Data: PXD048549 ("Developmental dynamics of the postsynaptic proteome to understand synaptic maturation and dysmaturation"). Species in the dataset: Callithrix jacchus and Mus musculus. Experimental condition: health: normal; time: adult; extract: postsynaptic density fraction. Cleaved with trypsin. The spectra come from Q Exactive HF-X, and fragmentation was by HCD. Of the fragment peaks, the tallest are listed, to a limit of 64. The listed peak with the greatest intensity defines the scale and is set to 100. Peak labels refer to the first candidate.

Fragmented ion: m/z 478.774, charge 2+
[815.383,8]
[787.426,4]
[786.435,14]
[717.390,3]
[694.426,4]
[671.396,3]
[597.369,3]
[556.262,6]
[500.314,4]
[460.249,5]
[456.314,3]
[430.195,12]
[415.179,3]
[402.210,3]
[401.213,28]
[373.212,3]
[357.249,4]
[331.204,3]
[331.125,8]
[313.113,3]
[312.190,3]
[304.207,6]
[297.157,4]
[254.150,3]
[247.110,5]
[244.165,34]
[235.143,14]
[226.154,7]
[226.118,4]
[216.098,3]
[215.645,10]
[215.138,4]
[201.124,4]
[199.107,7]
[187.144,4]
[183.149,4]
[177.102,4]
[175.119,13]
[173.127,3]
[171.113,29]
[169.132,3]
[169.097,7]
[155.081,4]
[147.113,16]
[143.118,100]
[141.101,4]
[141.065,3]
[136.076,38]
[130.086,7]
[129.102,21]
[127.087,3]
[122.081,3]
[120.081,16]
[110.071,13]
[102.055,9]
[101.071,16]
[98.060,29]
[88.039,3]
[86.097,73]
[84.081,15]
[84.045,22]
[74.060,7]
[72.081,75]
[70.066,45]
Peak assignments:
imm P 70.066
imm V 72.081
imm Q-NH3 84.045
imm K-NH3 84.081
imm L/I 86.097
imm D 88.039
imm Q 101.071
y1-H2O 129.102
y1-NH3 130.086
a2 143.118
y1 147.113
b2 171.113
internal SQ 216.098
y2-H2O 226.154
y2 244.165
internal DSQ-H2O 313.113
internal DSQ 331.125
y3 357.249
internal VDSQ 430.195
y4 456.314
y7 786.435
Rank 1: AVDSQVLPK - 99%
PTMs: none; Chemical formula: C42H73N11O14; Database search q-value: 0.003; Order taken from the database: A1-V2, D3-Q5